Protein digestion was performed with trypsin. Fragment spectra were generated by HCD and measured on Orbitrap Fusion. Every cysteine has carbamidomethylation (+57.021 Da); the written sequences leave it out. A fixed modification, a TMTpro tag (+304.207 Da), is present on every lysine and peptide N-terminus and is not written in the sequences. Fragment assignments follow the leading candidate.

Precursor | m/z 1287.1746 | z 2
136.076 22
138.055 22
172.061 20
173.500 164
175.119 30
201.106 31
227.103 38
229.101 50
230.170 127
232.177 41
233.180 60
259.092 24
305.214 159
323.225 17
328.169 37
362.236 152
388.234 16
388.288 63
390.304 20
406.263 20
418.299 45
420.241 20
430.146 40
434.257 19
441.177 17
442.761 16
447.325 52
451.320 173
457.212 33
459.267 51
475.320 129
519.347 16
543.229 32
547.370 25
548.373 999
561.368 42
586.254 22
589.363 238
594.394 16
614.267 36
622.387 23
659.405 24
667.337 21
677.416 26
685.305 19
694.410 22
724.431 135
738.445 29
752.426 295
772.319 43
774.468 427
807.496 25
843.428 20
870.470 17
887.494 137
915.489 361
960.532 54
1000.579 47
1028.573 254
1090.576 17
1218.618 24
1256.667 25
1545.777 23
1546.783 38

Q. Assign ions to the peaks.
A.
451.32  y1 +K
548.37  y2 +P
677.42  y3 +E
774.47  y4 +P
960.53  y6 +GE
1218.62  y8 +EE
1545.78  y11 +PMV
362.24  b1 +G
475.32  b2 +L
589.36  b3 +N
752.43  b4 +Y
915.49  b5 +Y
1028.57  b6 +L
1256.67  b8 +PM
659.41  y3-H2O
447.33  a2
561.37  a3
724.43  a4
887.49  a5
1000.58  a6
201.11  internal-PM-CO
227.10  internal-EP
229.10  internal-PM
259.09  internal-EE
328.17  internal-PMV
441.18  internal-NYY
457.21  internal-PMVE
586.25  internal-PMVEE
136.08  imm. Y
305.21  whole tag
1546.78  y11 M+1

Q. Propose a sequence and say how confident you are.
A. GLNYYLPMVEEGEPEPK
Estimated confidence: 0.99

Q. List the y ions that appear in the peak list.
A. y1, y2, y3, y4, y6, y8 and y11.

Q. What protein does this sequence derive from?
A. Spectrin alpha chain, erythrocytic 1 (Spta1, D4A678), residues 2298 to 2314.